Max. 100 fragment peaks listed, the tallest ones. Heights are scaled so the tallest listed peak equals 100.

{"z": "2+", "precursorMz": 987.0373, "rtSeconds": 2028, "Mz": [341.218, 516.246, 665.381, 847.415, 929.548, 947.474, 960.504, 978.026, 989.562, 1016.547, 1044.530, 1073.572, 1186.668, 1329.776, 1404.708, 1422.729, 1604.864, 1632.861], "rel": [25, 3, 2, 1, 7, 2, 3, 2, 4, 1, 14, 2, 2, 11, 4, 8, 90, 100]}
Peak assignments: y_3 +PPK (341.218); y_9 (929.548); y_12 +PFR (1329.776); y_12^2 (665.381); b_4 (516.246); b_8 (1044.530); b_12 (1422.729); b_14 +PI (1632.861); b_12-H2O (1404.708); a_14 (1604.864); prec-H2O^2 (978.026)
Assignment: (-17.03)-QQLYQPFRPPPSPIPPK (confidence 90%)
PTMs: cyclisation to pyroglutamate on the N-terminus
Error: +1.5 ppm
Bond coverage: 5 of 16
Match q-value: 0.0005
Precursor neutral mass: 1972.060 Da

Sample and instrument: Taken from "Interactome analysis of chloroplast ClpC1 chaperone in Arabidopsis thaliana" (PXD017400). The origin of the sample is Arabidopsis thaliana. The sample: material: rosette leaf, StrepTactin affinity eluate. For digestion, trypsin was used. The mass spectrometer was Q Exactive.